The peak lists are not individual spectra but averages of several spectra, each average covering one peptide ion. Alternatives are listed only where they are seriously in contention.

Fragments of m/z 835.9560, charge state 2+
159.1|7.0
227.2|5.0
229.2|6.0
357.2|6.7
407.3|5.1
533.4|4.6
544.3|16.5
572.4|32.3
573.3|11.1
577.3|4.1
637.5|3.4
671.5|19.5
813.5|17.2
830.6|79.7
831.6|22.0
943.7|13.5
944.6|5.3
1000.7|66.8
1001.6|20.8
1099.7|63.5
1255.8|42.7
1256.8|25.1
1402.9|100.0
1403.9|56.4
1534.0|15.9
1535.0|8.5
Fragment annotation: 533.4 y5, 544.3 a5, 572.4 b5, 573.3 b5 isotope, 671.5 b6, 813.5 y8-NH3 or a8, 830.6 y8, 831.6 y8 isotope, 943.7 y9, 944.6 y9 isotope, 1000.7 y10, 1001.6 y10 isotope, 1099.7 y11, 1255.8 y13, 1256.8 y13 isotope, 1402.9 y14, 1403.9 y14 isotope, 1534.0 y15, 1535.0 y15 isotope
Assignment: HMFGVVGIPVTSLASR (99%)
PTMs: none
Elemental formula: C75H123N21O20S
Share of listed intensity explained: 94%
Cleavages seen: 8 of 15

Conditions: Derived from Zea mays. Fragmentation: HCD. Fragments were measured at unit resolution, so match them within 0.5 m/z.